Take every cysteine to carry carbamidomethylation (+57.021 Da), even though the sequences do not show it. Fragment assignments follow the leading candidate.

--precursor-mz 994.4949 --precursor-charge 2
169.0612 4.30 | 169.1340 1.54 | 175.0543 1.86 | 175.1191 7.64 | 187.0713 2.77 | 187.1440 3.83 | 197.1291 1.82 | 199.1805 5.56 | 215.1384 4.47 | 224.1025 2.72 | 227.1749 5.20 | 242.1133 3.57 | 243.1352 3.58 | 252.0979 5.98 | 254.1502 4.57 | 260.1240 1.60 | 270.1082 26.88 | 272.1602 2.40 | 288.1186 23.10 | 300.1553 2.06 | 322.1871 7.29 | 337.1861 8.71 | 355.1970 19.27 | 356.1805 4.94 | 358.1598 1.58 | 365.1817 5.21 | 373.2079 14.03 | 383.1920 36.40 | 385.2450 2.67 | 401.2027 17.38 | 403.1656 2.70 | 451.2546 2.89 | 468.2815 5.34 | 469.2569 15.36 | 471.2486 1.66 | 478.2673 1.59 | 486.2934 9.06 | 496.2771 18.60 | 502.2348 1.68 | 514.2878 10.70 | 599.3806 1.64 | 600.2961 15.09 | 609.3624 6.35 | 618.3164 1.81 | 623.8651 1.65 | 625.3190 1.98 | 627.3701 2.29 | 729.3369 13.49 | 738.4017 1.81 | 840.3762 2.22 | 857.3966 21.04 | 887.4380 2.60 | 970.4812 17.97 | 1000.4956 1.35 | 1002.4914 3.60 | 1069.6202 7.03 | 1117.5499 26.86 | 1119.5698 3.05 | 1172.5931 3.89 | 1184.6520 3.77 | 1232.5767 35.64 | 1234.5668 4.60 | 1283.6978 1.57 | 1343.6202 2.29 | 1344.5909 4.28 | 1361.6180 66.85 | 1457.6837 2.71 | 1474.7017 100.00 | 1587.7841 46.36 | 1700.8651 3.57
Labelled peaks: b2-H2O = 169.0612, y1 = 175.1191, b2 = 187.0713, internal TI-CO = 187.1440, internal TI-H2O = 197.1291, internal II-CO = 199.1805, internal TI = 215.1384, internal II = 227.1749, internal LE = 243.1352, internal GTI-H2O = 254.1502, a3 = 260.1240, b3-H2O = 270.1082, internal GTI = 272.1602, b3 = 288.1186, y2 = 322.1871, internal LED = 358.1598, a4 = 373.2079, b4-H2O = 383.1920, internal GTII = 385.2450, b4 = 401.2027, y3 = 469.2569, a5 = 486.2934, b5-H2O = 496.2771, internal LQEM = 502.2348, b5 = 514.2878, y4 = 600.2961, b6-H2O = 609.3624, b6 = 627.3701, y5 = 729.3369, b7-H2O = 738.4017, y6-NH3 = 840.3762, y6 = 857.3966, y7 = 970.4812, b9-H2O = 1000.4956, y8 = 1117.5499, y9 = 1232.5767, y10-NH3 = 1344.5909, y10 = 1361.6180, y11-NH3 = 1457.6837, y11 = 1474.7017, y12 = 1587.7841, y13 = 1700.8651
Likeliest peptide: EGTIILEDFLQEMFFR 99%
Elemental formula: C92H138N20O27S; Theoretical neutral mass: 1986.9761 Da; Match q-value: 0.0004; Source protein: G domain-containing protein (NEMVEDRAFT_v1g218210, A7SVQ4); Location: 170-185; Measured neutral mass: 1986.975 Da

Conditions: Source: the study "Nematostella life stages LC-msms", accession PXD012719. The sample derives from Nematostella vectensis. Cleavage enzyme: trypsin. Spectra were acquired on Q Exactive. Fragment m/z values are singly charged equivalents where a charge could be assigned, and as recorded otherwise.